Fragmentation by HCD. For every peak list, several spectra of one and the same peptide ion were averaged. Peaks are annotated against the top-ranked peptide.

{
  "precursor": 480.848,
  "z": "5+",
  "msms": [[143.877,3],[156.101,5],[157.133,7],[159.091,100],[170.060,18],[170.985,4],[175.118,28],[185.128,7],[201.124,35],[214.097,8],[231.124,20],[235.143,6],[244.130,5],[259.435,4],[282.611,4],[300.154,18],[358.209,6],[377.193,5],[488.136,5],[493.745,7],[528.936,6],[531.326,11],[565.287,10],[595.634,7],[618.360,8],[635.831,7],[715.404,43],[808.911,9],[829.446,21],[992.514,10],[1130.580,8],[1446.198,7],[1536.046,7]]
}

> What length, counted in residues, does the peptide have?
The peptide has 19 residues.

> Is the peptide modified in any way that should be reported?
None.

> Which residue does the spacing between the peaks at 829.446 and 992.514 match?
Delta = 163.068; match: tyrosine (Y) (residue mass 163.063).

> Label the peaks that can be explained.
175.118 y1 +R, 531.326 y4 +LKD, 618.360 y5 +S, 715.404 y6 +P, 358.209 y6^2, 829.446 y7 +N, 992.514 y8 +Y, 565.287 y9^2 +H, 377.193 y9^3, 185.128 b2 +LA, 300.154 b3 +D, 157.133 a2, 201.124 SL internal, 244.130 DK internal, 159.091 immonium W

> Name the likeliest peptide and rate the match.
LADIWWDDKKHYNPSLKDR
Probability: 99%

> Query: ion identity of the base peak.
The ion immonium W gives the peak at m/z 159.091; it corresponds to the immonium ion of tryptophan.

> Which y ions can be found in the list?
y1, y4, y5, y6, y7, y8 and y9.